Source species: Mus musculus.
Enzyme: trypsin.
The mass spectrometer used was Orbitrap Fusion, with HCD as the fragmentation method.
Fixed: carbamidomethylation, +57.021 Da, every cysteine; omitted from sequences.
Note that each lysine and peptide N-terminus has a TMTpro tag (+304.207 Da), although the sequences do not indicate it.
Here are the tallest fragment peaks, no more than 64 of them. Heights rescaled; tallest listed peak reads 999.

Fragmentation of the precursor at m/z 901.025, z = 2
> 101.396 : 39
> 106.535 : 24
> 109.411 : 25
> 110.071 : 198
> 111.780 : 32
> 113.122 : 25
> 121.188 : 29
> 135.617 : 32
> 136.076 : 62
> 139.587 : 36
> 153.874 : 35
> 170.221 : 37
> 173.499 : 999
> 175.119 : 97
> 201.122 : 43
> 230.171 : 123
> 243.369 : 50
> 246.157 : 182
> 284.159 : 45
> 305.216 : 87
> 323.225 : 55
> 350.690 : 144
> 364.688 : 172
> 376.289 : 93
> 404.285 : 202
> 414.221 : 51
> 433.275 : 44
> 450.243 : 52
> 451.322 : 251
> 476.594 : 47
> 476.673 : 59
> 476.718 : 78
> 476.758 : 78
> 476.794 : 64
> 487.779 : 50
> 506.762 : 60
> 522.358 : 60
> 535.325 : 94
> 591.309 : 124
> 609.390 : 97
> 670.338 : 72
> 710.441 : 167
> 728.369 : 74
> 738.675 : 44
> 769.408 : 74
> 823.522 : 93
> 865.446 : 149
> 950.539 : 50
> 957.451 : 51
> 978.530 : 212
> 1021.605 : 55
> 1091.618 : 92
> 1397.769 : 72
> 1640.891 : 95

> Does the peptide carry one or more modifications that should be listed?
No, there is none to report.

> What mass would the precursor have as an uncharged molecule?
1800.035 Da, found by subtracting 1.00728 from the m/z and multiplying the difference by 2.

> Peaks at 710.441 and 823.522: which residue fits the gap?
Taking the difference yields 113.081, in agreement with leucine or isoleucine (L/I), residue mass 113.084.

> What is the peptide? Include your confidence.
VMSENILTGTK (confidence 99%)

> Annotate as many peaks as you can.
{"451.322": "y1", "609.390": "y3", "710.441": "y4", "823.522": "y5", "1397.769": "y10", "404.285": "b1", "535.325": "b2", "865.446": "b5", "978.530": "b6", "1091.618": "b7", "376.289": "a1", "950.539": "a6", "305.216": "tag ion"}